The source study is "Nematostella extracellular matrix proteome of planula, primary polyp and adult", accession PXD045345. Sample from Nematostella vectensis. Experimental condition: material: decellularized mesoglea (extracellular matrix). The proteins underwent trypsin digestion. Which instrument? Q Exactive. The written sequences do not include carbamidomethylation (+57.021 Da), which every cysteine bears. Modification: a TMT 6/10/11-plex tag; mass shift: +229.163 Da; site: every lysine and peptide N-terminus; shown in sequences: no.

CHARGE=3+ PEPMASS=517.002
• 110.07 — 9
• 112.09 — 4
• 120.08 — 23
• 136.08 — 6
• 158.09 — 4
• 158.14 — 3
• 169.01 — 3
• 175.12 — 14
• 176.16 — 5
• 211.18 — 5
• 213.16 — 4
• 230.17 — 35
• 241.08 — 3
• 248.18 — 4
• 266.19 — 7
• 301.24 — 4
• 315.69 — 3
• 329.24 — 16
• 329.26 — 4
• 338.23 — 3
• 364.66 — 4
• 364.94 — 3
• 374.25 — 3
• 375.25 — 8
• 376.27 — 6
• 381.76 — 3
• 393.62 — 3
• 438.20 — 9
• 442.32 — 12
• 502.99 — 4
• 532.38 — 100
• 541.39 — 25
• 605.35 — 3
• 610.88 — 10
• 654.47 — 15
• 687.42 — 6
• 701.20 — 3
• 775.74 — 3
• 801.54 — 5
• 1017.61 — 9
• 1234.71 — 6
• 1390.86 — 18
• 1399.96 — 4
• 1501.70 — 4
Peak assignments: {"175.12": "y1", "532.38": "y2", "610.88": "y8++", "329.24": "b1", "442.32": "b2", "541.39": "b3", "654.47": "b4", "801.54": "b5", "1017.61": "b7", "158.09": "y1-NH3", "315.69": "y3-NH3++", "301.24": "a1", "213.16": "internal LV", "112.09": "immonium R-NH3", "120.08": "immonium F", "230.17": "cleaved tag"}
Possible identities:
#1 VLVLFTDKR: 99%
Molecular formula: C67[13C]8H127N15[15N]2O17 | Bonds covered: 7 of 8 | Observed mass: 1547.984 Da